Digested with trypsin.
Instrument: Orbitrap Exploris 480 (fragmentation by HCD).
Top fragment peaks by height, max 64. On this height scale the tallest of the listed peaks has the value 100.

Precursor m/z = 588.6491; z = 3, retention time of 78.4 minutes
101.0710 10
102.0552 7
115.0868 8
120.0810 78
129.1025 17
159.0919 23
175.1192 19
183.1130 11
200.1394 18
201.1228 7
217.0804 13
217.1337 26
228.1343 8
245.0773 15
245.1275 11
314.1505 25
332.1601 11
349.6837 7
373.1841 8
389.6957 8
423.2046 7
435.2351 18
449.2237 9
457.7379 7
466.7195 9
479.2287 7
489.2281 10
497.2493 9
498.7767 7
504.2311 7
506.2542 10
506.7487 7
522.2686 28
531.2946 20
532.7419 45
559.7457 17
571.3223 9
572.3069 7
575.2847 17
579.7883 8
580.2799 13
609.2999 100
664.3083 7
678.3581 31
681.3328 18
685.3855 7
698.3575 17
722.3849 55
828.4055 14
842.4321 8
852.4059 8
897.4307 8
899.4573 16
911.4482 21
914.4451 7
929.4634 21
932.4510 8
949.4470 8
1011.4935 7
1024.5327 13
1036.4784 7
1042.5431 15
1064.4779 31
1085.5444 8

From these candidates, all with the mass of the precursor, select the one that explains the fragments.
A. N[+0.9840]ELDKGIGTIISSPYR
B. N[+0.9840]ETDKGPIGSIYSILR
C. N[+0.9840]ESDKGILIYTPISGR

A: N[+0.9840]ELDKGIGTIISSPYR. Series b and y, matched ions: 9 for A, 2 for B and 2 for C.

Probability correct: 99%
Matched peaks:
ion	m/z
y1	175.1192
y3	435.2351
y4	522.2686
y5	609.2999
y6	722.3849
b2	245.0773
b8	828.4055
b9	929.4634
b10	1042.5431
b9-H2O	911.4482
b10-H2O	1024.5327
a2	217.0804
internal GIG	228.1343
E immonium	102.0552